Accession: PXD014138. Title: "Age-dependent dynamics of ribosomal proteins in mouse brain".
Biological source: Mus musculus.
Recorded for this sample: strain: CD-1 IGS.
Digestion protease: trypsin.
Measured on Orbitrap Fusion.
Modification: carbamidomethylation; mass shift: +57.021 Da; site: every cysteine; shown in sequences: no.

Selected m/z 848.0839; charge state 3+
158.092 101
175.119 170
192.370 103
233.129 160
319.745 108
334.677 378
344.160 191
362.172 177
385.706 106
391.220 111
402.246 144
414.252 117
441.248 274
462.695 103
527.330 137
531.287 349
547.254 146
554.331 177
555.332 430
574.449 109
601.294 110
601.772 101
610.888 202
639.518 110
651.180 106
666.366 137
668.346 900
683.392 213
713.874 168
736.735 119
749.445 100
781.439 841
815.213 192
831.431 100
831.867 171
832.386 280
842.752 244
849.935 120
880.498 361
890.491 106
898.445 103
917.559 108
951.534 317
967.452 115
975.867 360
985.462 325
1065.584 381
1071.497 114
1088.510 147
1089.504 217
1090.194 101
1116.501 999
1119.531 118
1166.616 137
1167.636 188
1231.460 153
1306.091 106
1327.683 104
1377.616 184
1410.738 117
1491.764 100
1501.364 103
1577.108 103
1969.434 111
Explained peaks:
- y1-NH3, 158.092
- y1, 175.119
- y5^2, 334.677
- internal PYT-H2O, 344.160
- internal PYT, 362.172
- y6^2, 391.220
- y3, 402.246
- y4, 531.287
- internal PYTNA, 547.254
- y5, 668.346
- y12^2, 713.874
- y6, 781.439
- b15^2, 831.867
- y7, 880.498
- y8, 951.534
- b9-H2O, 967.452
- b9, 985.462
- y9, 1065.584
- a10, 1088.510
- b10, 1116.501
- y10, 1166.616
Sequence: [Gln->pyro-Glu]-QVSLSDRESMPYTNAVIHEVQR, probability 0.99
Modified residues: cyclisation to pyroglutamate on the N-terminus
Monoisotopic mass: 2541.2282 Da
Explained intensity: 51%
Bond coverage: 11 of 21
Protein match: Cytochrome P450 2J5 (Cyp2j5, O54749)
Protein positions: 349-370
Taxon: Mus musculus
Observed mass: 2541.230 Da
Order not fixed by the main ion series: Q1-S9, P11-Y12, V20-Q21